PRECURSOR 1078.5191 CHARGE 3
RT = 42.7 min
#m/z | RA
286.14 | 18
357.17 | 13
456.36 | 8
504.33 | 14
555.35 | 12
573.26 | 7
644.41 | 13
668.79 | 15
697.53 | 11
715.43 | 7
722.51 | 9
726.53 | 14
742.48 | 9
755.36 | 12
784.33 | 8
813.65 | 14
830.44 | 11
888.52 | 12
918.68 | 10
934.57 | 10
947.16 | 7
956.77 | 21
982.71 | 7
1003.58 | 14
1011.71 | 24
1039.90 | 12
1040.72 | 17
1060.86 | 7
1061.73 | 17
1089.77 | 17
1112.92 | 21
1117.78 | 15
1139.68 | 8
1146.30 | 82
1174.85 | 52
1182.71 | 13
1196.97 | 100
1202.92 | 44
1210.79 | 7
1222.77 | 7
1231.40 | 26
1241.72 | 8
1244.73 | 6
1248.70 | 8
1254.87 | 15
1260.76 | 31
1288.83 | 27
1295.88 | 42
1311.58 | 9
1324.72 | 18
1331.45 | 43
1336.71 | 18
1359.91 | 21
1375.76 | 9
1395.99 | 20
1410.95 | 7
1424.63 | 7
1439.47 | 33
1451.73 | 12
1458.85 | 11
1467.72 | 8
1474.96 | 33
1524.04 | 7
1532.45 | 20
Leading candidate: ID[Carbamidomethyl]ASEAADIGLVGEVVADDAFDDRIDELSR
Probability correct: 55%
Other contenders: [Carbamidomethyl]-IDASEAADIGLVGEVVADDAFDDRIDELSR, probability 30%; anything else, probability 15%
Too few site-determining ions to place the modification firmly.
Peak labels (top candidate): 504.33 y4 | 888.52 y7 | 1003.58 y8 | 1336.71 y11 | 1451.73 y12 | 726.53 y12(2+) | 784.33 y13(2+) | 918.68 y16(2+) | 1011.71 y18(2+) | 1060.86 y19(2+) | 1117.78 y20(2+) | 1146.30 y21(2+) | 1202.92 y22(2+) | 1295.88 y24(2+) | 1331.45 y25(2+) | 1395.99 y26(2+) | 1439.47 y27(2+) | 1474.96 y28(2+) | 286.14 b2 | 357.17 b3 | 573.26 b5 | 644.41 b6 | 830.44 b8 | 555.35 b5-18 | 1241.72 a13 | 668.79 y11(2+) or y18-18(3+)

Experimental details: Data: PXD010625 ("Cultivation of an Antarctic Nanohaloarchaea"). Experimental condition: run type: fraction series; organism: Candidatus Nanohaloarchaeum antarcticus with Halorubrum lacusprofundi (enrichment co-culture); material: cells (whole cell protein extract); extract: SDS-PAGE gel slice, in-gel trypsin digest; fraction: gel slice below 52 kDa. The protease here was trypsin. The instrument used was Orbitrap Fusion Lumos. Low-resolution MS/MS; allow 0.5 m/z on fragment masses.